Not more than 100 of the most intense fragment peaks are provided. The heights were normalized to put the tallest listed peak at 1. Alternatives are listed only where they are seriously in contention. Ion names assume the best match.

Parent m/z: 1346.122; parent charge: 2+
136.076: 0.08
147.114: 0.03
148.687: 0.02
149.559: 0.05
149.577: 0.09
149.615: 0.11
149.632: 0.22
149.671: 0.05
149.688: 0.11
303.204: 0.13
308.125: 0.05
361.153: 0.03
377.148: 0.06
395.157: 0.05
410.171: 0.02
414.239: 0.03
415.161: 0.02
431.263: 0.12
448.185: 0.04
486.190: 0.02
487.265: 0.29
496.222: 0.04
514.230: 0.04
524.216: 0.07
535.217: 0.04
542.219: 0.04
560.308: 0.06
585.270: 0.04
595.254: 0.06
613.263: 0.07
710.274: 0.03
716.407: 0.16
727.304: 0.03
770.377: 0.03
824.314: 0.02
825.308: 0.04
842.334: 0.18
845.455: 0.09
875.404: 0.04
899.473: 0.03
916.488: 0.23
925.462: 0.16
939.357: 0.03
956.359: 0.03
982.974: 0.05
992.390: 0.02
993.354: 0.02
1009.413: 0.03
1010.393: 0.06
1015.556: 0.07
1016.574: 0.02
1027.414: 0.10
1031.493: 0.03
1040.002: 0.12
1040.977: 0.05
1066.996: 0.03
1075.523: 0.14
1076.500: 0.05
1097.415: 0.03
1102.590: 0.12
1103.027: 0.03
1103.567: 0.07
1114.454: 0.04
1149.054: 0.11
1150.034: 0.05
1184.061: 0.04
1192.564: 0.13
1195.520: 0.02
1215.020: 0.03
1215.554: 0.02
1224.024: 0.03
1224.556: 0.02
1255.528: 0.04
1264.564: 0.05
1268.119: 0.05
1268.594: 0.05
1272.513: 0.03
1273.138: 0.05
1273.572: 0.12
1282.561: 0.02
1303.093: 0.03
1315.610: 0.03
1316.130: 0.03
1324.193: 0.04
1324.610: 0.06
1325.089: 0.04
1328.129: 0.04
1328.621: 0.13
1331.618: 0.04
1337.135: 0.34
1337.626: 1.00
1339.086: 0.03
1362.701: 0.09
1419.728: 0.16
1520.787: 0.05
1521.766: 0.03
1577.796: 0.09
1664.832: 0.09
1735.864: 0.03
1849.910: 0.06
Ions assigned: imm(Y) (136.076); y1 (147.114); y3 (303.204); b3 (308.125); b4-H2O (377.148); b4 (395.157); y4-NH3 (414.239); internal ANDN (415.161); y4 (431.263); internal FAND (448.185); a5 (514.230); b5-H2O (524.216); b5 (542.219); y5 (560.308); a6 (585.270); b6-H2O (595.254); b6 (613.263); b7-NH3 (710.274); y6 (716.407); b7 (727.304); b8-H2O (824.314); b8-NH3 (825.308); b8 (842.334); y7 (845.455); y8 (916.488); y18++ (925.462); b9-NH3 (939.357); y19++ (982.974); b10-H2O (1009.413); b10-NH3 (1010.393); y9 (1015.556); b10 (1027.414); y20-NH3++ (1031.493); y20++ (1040.002); y21-NH3++ (1066.996); y21++ (1075.523); b11-NH3 (1097.415); y10 (1102.590); b11 (1114.454); y22++ (1149.054); y23-NH3++ (1184.061); y23++ (1192.564); b24-NH3++ (1215.020); b25-NH3++ (1264.564); b13 (1272.513); y12 (1362.701); y13 (1419.728); y14 (1520.787); y15 (1577.796); y16 (1664.832); y17 (1735.864); y18 (1849.910)
Call: SGYSFANDNASGTGPYSVAEREQGVK
Probability: 0.99
Mods: none
Elemental formula: C114H171N33O43
Calculated monoisotopic mass: 2690.2209 Da
Intensity explained: 49%
Bond coverage: 21 of 25
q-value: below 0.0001
Protein: Oligopeptide/dipeptide ABC transporter, periplasmic oligopeptide/dipeptide-binding protein (DVU_0169, Q72FP4)
Location: 181-206
Species: Nitratidesulfovibrio vulgaris
Precursor neutral mass: 2690.229 Da

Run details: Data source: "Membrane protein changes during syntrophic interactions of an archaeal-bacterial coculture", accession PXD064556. Species in the dataset: Nitratidesulfovibrio vulgaris str. Hildenborough and Methanococcus maripaludis S2. Recorded for this sample: material: whole cells; medium: CCMA medium, anaerobic, 37 °C; time: stationary phase. Proteolytic enzyme: trypsin. How were the spectra acquired? On Orbitrap Exploris 480, using HCD.